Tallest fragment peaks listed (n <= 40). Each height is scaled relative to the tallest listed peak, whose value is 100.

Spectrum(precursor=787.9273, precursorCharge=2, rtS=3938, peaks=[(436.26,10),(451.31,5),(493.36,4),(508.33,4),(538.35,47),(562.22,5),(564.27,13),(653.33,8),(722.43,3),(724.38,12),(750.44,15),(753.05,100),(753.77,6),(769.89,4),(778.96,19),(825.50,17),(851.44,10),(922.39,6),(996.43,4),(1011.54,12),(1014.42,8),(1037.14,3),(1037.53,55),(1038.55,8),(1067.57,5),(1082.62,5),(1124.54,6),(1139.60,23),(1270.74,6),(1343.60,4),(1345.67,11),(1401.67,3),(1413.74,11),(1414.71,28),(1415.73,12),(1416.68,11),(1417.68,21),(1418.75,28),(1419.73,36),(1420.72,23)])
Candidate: [TMTpro]-MGAWTADSK[TMTpro], 99%
PTMs: a TMTpro tag on the N-terminus and a TMTpro tag on K9 | Chemical formula: C57[13C]14H113N13[15N]4O20S | Matched intensity: 45% | Bond coverage: 8 of 8 | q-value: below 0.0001 | Protein match: Isocitrate dehydrogenase [NADP] (KY5_1371c, A0A291Q3V9) | Position in protein: 162-170 | Neutral mass: 1573.840 Da
Fragment matches:
  1037.53 b7
  538.35 y2
  1139.60 y8
  778.96 prec-H2O^2
  825.50 y5
  750.44 b4
  564.27 b3
  1011.54 y6
  724.38 y4
  851.44 b5
  436.26 b1
  653.33 y3
  1038.55 b7+i
  922.39 b6
  1124.54 b8
  1082.62 y7
  451.31 y1
  493.36 b2
  722.43 a4

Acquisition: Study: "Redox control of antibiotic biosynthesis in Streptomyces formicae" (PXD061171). The biological source of the sample is Streptomyces formicae. Recorded for this sample: material: whole-cell biomass; medium: SFM agar; time: 5 days growth. Proteins were digested with trypsin. Acquisition: CID on Orbitrap Eclipse. Fragment masses are of low resolution, good to about 0.5 m/z.